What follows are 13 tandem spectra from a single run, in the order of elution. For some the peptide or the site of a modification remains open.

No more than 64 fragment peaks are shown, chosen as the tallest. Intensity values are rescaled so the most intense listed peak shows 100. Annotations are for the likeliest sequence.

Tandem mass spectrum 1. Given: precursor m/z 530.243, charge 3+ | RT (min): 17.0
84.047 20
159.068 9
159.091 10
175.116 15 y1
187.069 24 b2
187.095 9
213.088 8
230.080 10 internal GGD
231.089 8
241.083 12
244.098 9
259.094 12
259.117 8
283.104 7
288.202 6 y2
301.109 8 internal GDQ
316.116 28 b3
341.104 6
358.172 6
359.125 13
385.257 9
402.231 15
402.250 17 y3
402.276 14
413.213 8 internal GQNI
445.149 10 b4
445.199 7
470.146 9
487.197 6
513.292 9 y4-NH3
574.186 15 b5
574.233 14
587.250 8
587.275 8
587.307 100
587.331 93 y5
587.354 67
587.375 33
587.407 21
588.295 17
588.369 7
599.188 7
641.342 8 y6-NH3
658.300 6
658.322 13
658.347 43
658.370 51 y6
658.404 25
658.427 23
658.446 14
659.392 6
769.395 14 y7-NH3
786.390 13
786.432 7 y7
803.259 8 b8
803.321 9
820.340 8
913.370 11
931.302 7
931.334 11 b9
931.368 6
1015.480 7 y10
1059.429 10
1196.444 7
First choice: DAEEEGGDQAGQNIR
Assignment confidence: 0.99
Close rivals: none close
Mods: none
Backbone bonds with an ion: 10 of 14

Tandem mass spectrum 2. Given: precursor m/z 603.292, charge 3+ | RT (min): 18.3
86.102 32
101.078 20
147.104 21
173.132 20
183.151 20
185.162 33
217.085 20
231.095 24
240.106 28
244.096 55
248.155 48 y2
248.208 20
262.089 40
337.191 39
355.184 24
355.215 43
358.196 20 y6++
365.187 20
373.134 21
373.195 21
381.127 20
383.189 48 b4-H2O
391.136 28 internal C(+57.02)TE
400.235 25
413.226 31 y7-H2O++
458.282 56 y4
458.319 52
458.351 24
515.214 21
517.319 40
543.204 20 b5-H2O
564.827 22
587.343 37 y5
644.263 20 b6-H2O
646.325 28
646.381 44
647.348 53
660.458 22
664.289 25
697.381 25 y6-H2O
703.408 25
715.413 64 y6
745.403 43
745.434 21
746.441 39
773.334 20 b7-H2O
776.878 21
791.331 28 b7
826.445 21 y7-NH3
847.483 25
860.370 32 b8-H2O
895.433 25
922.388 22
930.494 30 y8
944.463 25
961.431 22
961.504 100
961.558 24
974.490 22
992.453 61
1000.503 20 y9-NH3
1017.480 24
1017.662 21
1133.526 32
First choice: EGTIC(+57.02)TESSQQEPITK
Assignment confidence: 0.90
Close rivals: none close
Mods: carbamidomethylation on C5
Backbone bonds with an ion: 6 of 15

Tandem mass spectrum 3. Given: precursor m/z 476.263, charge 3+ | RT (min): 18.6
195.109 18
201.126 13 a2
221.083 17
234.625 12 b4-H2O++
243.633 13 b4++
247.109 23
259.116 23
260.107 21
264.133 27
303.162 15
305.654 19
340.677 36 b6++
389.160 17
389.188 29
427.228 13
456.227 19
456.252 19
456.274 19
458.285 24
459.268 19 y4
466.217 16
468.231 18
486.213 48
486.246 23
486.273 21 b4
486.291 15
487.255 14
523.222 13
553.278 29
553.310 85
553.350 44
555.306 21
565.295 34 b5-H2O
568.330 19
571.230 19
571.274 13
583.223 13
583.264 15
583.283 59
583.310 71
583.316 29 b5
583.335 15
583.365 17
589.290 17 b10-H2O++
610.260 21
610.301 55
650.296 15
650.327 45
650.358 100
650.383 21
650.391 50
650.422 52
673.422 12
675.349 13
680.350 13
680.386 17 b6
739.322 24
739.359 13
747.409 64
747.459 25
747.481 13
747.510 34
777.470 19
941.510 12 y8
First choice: VETRPPC(+57.02)QARGR
Assignment confidence: 0.90
Close rivals: none close
Mods: carbamidomethylation on C7
Backbone bonds with an ion: 4 of 11

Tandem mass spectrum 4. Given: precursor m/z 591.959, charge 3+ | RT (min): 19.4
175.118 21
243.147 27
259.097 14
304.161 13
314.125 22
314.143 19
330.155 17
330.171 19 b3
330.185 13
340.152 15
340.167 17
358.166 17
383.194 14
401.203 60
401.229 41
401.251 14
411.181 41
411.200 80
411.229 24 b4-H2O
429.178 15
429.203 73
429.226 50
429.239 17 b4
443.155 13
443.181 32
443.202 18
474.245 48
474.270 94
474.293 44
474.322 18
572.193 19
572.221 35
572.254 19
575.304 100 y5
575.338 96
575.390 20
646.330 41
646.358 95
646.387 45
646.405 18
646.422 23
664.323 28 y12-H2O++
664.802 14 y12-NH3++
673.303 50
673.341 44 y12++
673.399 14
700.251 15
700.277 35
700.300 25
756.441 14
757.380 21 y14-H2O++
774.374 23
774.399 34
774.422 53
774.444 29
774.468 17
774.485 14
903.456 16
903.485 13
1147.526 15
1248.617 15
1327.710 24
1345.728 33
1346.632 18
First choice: LESVSEDPTQLAEVEK
Assignment confidence: 0.60
Close rivals: FREQEHSREQGQSR - 0.20

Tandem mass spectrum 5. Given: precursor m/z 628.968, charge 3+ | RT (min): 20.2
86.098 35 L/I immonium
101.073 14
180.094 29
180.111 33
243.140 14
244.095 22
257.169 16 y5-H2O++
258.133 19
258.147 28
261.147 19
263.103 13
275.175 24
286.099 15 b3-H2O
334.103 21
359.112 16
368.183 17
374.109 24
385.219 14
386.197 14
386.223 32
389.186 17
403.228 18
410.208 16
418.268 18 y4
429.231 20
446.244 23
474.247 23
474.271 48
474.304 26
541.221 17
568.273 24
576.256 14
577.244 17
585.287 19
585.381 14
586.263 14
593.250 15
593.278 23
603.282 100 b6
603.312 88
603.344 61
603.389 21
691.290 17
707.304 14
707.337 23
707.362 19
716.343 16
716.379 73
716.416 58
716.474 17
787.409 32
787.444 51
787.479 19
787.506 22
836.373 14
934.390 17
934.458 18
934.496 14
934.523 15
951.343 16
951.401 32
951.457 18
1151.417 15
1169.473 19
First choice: SSELDASDSSSSSNLSLAK
Assignment confidence: 0.60
Close rivals: none close

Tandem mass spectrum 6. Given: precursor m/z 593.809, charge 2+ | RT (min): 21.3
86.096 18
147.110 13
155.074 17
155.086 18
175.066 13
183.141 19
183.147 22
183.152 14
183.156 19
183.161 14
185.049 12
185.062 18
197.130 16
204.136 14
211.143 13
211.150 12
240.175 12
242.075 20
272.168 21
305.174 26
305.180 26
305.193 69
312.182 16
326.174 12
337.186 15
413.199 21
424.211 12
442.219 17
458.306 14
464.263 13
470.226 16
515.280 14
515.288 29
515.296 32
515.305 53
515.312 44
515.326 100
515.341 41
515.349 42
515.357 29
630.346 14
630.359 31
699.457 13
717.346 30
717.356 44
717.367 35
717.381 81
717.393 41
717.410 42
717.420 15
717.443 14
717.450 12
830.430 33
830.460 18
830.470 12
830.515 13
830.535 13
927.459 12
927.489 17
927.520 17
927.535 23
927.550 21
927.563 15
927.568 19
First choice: no confident match

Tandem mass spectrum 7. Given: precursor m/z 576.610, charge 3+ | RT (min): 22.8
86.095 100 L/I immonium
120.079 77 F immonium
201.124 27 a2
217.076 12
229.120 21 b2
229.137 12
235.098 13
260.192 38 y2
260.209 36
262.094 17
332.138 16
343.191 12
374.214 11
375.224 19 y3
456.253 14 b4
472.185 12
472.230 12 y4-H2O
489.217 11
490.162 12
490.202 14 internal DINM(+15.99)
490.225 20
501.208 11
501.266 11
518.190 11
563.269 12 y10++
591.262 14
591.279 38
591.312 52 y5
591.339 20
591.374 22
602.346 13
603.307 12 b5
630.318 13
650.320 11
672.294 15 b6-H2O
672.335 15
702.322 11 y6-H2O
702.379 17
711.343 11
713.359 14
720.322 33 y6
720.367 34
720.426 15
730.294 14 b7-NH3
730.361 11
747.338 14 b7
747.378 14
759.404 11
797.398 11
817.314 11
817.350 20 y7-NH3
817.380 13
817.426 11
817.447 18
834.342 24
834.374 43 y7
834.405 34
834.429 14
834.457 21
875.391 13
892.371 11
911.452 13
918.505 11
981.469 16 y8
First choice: IDINM(+15.99)SGFNETDDLK
Assignment confidence: 0.99
Close rivals: none close
Mods: oxidation on M5
Backbone bonds with an ion: 9 of 14

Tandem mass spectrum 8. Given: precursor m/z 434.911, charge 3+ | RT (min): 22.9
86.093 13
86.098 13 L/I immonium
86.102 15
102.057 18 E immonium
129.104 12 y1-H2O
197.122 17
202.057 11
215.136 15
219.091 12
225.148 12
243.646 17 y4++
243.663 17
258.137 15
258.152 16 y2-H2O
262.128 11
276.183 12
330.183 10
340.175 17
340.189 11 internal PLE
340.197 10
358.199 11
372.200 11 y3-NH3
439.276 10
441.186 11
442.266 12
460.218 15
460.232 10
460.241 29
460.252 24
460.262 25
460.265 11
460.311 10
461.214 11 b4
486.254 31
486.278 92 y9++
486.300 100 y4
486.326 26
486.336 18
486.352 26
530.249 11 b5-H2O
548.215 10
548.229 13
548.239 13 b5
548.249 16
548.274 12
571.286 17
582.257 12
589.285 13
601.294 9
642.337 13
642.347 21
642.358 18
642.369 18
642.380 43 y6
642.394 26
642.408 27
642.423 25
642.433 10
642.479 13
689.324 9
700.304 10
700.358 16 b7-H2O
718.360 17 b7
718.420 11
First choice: AM(+15.99)LESIGVPLEK
Assignment confidence: 0.99
Close rivals: none close
Mods: oxidation on M2
Backbone bonds with an ion: 6 of 11

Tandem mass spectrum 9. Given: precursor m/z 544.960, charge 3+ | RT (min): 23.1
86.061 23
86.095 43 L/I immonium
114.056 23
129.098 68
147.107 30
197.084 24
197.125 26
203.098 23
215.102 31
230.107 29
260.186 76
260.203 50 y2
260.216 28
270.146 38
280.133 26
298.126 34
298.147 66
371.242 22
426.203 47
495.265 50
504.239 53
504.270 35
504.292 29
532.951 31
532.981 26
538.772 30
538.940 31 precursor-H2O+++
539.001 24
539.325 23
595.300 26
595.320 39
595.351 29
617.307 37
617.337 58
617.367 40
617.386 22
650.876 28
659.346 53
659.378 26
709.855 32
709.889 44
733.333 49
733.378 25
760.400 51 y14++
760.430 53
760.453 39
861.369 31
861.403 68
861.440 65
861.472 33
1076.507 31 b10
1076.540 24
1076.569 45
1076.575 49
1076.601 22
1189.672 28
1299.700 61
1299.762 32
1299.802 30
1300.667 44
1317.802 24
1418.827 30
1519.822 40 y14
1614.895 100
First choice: LIESLSDC(+57.02)ASSLPIK
Assignment confidence: 0.90
Close rivals: none close
Mods: carbamidomethylation on C8
Backbone bonds with an ion: 3 of 14

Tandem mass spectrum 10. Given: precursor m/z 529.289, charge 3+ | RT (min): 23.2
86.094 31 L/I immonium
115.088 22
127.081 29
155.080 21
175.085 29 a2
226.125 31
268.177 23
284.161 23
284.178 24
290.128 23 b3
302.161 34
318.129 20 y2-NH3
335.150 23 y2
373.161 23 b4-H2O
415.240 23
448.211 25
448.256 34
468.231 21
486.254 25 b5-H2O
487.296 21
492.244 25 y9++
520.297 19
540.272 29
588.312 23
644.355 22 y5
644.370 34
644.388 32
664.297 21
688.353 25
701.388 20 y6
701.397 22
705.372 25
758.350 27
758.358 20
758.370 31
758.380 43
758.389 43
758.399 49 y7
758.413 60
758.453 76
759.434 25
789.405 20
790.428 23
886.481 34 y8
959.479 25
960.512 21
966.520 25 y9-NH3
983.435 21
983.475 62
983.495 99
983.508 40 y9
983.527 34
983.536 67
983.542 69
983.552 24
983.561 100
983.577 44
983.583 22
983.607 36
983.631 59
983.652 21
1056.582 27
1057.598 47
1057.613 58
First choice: AMSTLVPQGGPVLC(+57.02)R
Assignment confidence: 0.99
Close rivals: none close
Mods: carbamidomethylation on C14
Backbone bonds with an ion: 7 of 14

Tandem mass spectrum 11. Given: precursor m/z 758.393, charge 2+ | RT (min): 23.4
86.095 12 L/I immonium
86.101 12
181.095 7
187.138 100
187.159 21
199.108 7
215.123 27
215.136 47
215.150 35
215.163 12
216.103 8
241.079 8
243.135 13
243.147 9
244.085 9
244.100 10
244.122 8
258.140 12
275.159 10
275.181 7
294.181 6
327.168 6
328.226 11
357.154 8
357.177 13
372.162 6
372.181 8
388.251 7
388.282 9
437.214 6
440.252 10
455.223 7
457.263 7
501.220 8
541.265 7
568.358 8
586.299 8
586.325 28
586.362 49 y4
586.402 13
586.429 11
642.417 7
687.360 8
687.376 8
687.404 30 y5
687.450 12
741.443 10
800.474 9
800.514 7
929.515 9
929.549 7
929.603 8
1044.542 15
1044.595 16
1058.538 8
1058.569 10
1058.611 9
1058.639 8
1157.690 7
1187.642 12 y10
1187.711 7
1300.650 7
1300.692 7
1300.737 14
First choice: WAAGLQDSTPKWR
Assignment confidence: 0.85
Close rivals: none close
Mods: none
Backbone bonds with an ion: 3 of 12

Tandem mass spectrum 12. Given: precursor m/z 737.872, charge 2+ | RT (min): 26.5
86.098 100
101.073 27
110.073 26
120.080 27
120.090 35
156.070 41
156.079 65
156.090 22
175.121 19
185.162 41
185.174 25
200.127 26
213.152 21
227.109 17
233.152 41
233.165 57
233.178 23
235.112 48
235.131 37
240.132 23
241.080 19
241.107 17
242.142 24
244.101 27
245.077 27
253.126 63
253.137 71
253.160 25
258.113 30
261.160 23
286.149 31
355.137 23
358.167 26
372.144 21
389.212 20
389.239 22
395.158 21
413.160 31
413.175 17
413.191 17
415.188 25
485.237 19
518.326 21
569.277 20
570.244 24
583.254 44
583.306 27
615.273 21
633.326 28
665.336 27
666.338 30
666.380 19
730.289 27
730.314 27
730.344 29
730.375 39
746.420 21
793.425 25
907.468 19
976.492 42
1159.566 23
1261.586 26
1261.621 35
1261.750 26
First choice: unassigned

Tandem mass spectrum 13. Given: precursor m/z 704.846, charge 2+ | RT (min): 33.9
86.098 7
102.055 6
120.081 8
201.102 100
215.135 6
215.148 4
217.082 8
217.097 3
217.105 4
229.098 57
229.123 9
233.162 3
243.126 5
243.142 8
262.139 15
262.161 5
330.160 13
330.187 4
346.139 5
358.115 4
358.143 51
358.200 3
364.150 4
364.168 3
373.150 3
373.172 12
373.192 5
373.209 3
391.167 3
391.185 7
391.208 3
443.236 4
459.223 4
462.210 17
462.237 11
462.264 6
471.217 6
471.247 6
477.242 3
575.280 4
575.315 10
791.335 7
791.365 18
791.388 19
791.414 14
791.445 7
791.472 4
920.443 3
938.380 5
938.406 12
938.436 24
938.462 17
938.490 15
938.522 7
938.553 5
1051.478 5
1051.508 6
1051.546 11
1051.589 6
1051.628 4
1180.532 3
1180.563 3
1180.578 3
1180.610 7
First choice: unidentified

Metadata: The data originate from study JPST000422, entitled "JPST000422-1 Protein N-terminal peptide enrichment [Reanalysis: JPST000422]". Development of CHAMP, a method enriching protein N-terminal peptides by TrypN digestion followed by strong cation exchange chromatography without chemical derivatization. These runs are gradient SCX fractions of TrypN-digested HEK293T cell lysate peptides, each analysed by nanoLC-MS/MS to map where N-terminal and internal peptides elute. The sample: run type: fraction series; organism: Homo sapiens; strain: HEK293T; material: cells; extract: TrypN digest, SCX salt gradient fractionation; fraction: SCX fraction 17. Proteins were proteolysed with trypsin. The experiment used Orbitrap Fusion Lumos as its mass spectrometer.